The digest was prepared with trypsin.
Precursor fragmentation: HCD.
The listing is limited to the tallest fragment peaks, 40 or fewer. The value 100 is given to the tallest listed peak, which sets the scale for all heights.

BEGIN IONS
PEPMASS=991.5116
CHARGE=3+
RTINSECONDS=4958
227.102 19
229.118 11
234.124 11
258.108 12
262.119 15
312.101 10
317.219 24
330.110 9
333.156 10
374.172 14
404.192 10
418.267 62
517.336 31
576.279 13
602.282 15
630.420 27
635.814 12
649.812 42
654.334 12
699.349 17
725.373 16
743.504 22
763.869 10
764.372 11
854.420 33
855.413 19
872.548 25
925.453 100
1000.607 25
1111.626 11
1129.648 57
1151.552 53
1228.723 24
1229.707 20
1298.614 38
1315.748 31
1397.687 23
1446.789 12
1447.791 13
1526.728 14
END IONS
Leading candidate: NFAAIHAEAPEFVEMSVEQEILVTGIK (0.99)
Theoretical neutral mass: 2971.5001 Da
Matched intensity: 91%
Bond coverage: 21 of 26
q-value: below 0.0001
Precursor neutral mass: 2971.513 Da
Order taken from the database: N1-F2, I5-H6, P10-E11, G25-K27
Annotation: internal PE (227.10) | internal VE (229.12) | a2 (234.12) | internal EQ (258.11) | b2 (262.12) | y3 (317.22) | b3 (333.16) | internal PEF (374.17) | b4 (404.19) | y4 (418.27) | y5 (517.34) | b11++ (576.28) | internal PEFVE (602.28) | y6 (630.42) | b12++ (649.81) | b6 (654.33) | b13++ (699.35) | b7 (725.37) | y7 (743.50) | b14++ (763.87) | b14++ isotope (764.37) | b8 (854.42) | y8 (872.55) | b9 (925.45) | y9 (1000.61) | y10 (1129.65) | b11 (1151.55) | y11 (1228.72) | b12 (1298.61) | y12 (1315.75) | b13 (1397.69) | y13 (1446.79) | y13 isotope (1447.79) | b14 (1526.73)